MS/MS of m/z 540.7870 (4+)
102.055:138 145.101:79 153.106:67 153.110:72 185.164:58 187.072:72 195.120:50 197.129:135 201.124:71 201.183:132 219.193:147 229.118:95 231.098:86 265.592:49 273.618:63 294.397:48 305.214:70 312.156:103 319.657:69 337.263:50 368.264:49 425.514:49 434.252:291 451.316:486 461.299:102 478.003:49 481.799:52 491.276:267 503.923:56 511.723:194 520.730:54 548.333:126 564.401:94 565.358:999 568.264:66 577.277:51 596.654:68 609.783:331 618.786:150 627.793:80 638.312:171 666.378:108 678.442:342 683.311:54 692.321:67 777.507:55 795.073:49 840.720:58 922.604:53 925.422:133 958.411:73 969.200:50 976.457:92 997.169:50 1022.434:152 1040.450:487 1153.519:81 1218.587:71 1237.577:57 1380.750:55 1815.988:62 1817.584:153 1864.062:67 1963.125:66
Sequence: [iTRAQ8plex]-EGM[Oxidation]TDADLTEVINK[iTRAQ8plex] (99%)
PTMs: an iTRAQ 8-plex tag on the N-terminus, oxidation on M3 and an iTRAQ 8-plex tag on K14; Chemical formula: C77[13C]14H154N22[15N]2O33S; Calculated mass: 2159.1241 Da; Intensity explained: 54%; Cleavages seen: 10 of 13; Neutral mass: 2159.119 Da; Order taken from the database: T4-A6, T9-E10
Peak identities:
y1 +K[iTRAQ8plex] 451.316
y2 +N 565.358
y3 +I 678.442
y4 +V 777.507
b1 +[iTRAQ8plex]-E 434.252
b2 +G 491.276
b3 +M[Oxidation] 638.312
b6 +TDA 925.422
b7 +D 1040.450
b8 +L 1153.519
y2-NH3 548.333
b7-CH4SO 976.457
b7-H2O 1022.434
internal DA 187.072
internal DL-CO 201.124
internal DL 229.118
internal TE 231.098
Imm-E 102.055
intact tag 305.214

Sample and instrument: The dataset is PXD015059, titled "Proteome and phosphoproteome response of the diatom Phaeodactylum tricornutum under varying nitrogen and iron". The sample originates from Phaeodactylum tricornutum. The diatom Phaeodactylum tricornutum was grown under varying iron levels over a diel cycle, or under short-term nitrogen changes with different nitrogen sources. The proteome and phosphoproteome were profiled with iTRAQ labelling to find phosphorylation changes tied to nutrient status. MS used: LTQ Orbitrap Velos.